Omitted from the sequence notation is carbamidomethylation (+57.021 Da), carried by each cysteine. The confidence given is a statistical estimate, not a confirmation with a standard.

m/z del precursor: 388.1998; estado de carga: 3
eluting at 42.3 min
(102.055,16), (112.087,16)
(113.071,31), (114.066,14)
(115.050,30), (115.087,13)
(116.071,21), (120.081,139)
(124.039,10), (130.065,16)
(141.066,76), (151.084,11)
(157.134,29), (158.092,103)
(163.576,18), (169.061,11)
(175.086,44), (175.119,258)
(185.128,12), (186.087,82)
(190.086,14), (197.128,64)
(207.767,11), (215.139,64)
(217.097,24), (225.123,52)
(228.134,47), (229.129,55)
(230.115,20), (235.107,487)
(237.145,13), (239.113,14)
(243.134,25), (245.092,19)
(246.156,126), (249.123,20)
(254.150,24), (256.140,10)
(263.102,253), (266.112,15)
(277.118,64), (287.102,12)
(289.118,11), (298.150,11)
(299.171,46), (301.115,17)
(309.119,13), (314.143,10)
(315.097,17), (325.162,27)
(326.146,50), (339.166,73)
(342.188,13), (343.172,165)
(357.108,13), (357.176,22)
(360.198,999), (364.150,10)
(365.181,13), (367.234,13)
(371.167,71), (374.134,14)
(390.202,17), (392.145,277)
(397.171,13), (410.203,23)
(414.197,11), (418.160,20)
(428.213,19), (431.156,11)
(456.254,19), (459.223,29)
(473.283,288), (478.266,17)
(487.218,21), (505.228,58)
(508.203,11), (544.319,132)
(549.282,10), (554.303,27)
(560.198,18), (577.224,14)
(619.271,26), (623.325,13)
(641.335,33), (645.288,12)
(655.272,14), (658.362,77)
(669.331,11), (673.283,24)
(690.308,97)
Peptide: DFELNALNAR
Confidence in the match: 99%
Formula: C50H79N15O17; Monoisotopic mass: 1161.5778 Da; Error: -0.2 ppm; Explained intensity: 81%; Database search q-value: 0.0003
Annotation:
  175.119 y1
  246.156 y2
  360.198 y3
  473.283 y4
  237.145 y4++
  544.319 y5
  658.362 y6
  263.102 b2
  392.145 b3
  505.228 b4
  619.271 b5
  690.308 b6
  158.092 y1-NH3
  229.129 y2-NH3
  342.188 y3-H2O
  343.172 y3-NH3
  456.254 y4-NH3
  641.335 y6-NH3
  245.092 b2-H2O
  374.134 b3-H2O
  487.218 b4-H2O
  673.283 b6-NH3
  235.107 a2
  364.150 a3
  157.134 internal-AL-CO
  185.128 internal-AL
  186.087 internal-NA
  215.139 internal-EL-CO
  225.123 internal-EL-H2O
  228.134 internal-LN
  243.134 internal-EL
  249.123 internal-FE-CO
  277.118 internal-FE
  299.171 internal-LNA
  339.166 internal-ELN-H2O
  357.176 internal-ELN
  390.202 internal-FEL
  428.213 internal-ELNA
  102.055 immonium E
  112.087 immonium R-NH3
  120.081 immonium F

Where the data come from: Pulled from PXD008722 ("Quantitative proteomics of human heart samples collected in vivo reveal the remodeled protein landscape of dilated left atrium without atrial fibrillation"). The sample under study is from Homo sapiens. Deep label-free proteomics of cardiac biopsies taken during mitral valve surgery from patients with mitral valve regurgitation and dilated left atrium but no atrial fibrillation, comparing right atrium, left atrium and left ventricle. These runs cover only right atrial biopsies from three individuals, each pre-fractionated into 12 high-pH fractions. Experimental condition: material: right atrium biopsy; clinical group: mitral valve regurgitation; fraction: 7. enzyme=trypsin. Acquisition: HCD on Q Exactive.